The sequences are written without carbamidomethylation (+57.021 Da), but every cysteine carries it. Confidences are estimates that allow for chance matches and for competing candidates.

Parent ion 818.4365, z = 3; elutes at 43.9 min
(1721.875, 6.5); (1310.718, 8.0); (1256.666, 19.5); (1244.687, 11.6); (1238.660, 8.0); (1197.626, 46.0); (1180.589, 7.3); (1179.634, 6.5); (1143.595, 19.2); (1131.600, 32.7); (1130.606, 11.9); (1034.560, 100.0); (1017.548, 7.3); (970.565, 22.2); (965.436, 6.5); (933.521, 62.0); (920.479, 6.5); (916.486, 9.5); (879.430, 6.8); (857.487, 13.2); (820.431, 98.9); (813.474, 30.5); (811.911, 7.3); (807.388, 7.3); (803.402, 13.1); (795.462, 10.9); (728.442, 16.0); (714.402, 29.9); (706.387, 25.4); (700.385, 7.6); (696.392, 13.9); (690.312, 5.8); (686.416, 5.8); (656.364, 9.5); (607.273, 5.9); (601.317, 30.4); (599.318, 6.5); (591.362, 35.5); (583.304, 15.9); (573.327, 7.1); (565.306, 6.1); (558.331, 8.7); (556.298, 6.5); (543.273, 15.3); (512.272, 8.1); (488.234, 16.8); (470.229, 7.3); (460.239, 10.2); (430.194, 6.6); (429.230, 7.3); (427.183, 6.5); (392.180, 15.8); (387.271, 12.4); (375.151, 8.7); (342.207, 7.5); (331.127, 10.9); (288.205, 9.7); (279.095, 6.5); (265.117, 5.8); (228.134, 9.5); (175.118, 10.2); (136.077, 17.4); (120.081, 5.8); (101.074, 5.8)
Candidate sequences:
#1 ATSDLLLVQSDLYTLNDGFVIR (confidence 99%)
Modified residues: none; Theoretical neutral mass: 2452.2850 Da; Precursor error: +1.1 ppm; Cleavages seen: 15 of 21; Order taken from the database: A1-D4, Q9-D11, G18-F19
Assignments: [(120.081, "imm(F)"), (136.077, "imm(Y)"), (175.118, "y1"), (228.134, "internal-VQ"), (265.117, "internal-YT"), (288.205, "y2"), (331.127, "internal-QSD"), (375.151, "b4"), (387.271, "y3"), (392.180, "internal-DLY"), (430.194, "internal-VQSD"), (460.239, "a5"), (470.229, "b5-H2O"), (488.234, "b5"), (573.327, "a6"), (583.304, "b6-H2O"), (591.362, "y5"), (599.318, "y10 2+"), (601.317, "b6"), (696.392, "b7-H2O"), (706.387, "y6"), (714.402, "b7"), (795.462, "b8-H2O"), (803.402, "y7-NH3"), (811.911, "y14-H2O 2+"), (813.474, "b8"), (820.431, "y7"), (916.486, "y8-NH3"), (933.521, "y8"), (1017.548, "y9-NH3"), (1034.560, "y9"), (1143.595, "b11"), (1179.634, "y10-H2O"), (1180.589, "y10-NH3"), (1197.626, "y10"), (1238.660, "b12-H2O"), (1256.666, "b12"), (1310.718, "y11"), (1721.875, "y15-H2O")]

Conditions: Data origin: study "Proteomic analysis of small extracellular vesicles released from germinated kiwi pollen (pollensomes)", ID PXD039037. Sample organism: Actinidia chinensis. The sample: material: extracellular vesicles from pollen; treatment: germinated pollen; medium: germination medium (10% sucrose, boric acid, calcium nitrate). Protease: trypsin. The instrument in this experiment was TripleTOF 6600.